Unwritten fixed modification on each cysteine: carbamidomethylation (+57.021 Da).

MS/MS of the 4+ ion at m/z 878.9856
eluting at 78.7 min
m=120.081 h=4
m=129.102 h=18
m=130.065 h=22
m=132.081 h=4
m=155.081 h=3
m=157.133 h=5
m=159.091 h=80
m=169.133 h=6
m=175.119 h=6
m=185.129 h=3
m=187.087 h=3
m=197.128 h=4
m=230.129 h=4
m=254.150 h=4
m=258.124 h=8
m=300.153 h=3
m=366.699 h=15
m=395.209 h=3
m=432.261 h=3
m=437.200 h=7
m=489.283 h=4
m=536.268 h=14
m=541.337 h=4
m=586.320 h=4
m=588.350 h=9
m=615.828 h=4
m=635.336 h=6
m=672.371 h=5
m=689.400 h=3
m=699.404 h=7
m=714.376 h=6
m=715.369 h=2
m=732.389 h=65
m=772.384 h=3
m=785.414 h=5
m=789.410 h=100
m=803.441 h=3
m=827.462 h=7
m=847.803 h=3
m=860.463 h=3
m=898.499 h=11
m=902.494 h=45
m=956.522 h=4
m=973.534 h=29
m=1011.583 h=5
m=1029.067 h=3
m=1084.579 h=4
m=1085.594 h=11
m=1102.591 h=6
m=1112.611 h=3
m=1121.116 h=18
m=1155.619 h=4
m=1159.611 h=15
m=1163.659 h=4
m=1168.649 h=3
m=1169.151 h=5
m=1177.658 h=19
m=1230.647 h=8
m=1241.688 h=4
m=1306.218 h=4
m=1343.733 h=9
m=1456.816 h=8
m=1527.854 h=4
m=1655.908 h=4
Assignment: GVKGFVTNGLEQIIAQGTKIDAIWAIGPVVMMR
Assignment confidence: 0.99
Modifications: none | Molecular formula: C159H262N42O43S2 | Error: +2.4 ppm | Share of listed intensity explained: 82% | Measured neutral mass: 3511.913 Da
Ion assignments: 789.41 y7 | 159.09 immonium W | 732.39 y6 | 902.49 y8 | 1177.66 b23(2+) | 129.10 a2 | 1121.12 b22(2+) | 366.70 y6(2+) | 1159.61 y10 | 536.27 y4 | 1085.59 b21(2+) | 588.35 b6 | 1343.73 b13 | 258.12 internal WA | 1230.65 b12 | 1456.82 b14 | 437.20 y3 | 175.12 y1 | 169.13 internal PV-CO | 635.34 y5 | 1102.59 b11 | 672.37 b13(2+) | 157.13 internal IA-CO | 1169.15 b23-NH3(2+) | 120.08 immonium F | 230.13 internal WA-CO | 1084.58 b11-H2O | 956.52 b10-NH3 | 1527.85 b15 | 1655.91 b16 | 197.13 internal PV | 615.83 b12(2+) | 1306.22 b25(2+) | 254.15 internal GPV | 489.28 b5 | 155.08 internal GP | 185.13 internal IA | 860.46 b9 | 803.44 b8 | 689.40 b7 | 772.38 y7-NH3 | 1112.61 b22-NH3(2+) | 432.26 internal VKGF | 1168.65 b23-H2O(2+) | 300.15 internal GLE | 395.21 y7(2+) | 715.37 y6-NH3

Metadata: The enzyme used for digestion was trypsin. How were the spectra acquired? On Orbitrap Exploris 480, using HCD.